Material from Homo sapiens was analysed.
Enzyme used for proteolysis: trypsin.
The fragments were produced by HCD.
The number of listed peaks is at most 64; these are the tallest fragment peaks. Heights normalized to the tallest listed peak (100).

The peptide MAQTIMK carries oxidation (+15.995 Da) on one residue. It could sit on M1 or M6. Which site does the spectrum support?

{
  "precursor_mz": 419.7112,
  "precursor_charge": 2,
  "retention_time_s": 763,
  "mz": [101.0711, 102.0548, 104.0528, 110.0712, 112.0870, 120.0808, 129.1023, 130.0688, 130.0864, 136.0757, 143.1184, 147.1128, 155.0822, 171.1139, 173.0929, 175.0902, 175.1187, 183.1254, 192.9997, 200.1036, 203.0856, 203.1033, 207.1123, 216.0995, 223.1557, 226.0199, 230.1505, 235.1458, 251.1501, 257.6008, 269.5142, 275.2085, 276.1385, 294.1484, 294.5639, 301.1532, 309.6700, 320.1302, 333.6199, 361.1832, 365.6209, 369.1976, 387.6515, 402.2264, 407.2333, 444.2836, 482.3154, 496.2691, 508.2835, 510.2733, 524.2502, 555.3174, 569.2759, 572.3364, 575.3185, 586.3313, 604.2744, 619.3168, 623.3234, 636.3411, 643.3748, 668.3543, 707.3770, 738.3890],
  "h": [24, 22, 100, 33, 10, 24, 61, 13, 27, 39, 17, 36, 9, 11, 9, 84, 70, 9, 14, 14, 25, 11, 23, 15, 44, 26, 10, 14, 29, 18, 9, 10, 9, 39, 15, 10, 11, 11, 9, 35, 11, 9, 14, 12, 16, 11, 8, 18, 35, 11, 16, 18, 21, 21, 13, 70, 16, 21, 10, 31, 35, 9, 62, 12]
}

The modified residue is M6: MAQTIM(+15.99)K. Putting the modification on M6 matches y2 at 294.1484, y4 at 508.2835 and y6 at 707.3770; putting it on M1 does not.

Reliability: confident, 99%
Interpreted peaks:
imm. Q	101.0711
imm. M	104.0528
y1-18	129.1023
y1-17	130.0864
y1	147.1128
a2	175.0902
b2	203.0856
y2-64	230.1505
y2-18	276.1385
y2	294.1484
int(AQT)	301.1532
y5-18^2+	309.6700
y3	407.2333
y4-64	444.2836
y4	508.2835
y5-17	619.3168
y5	636.3411
y6-64	643.3748
y6	707.3770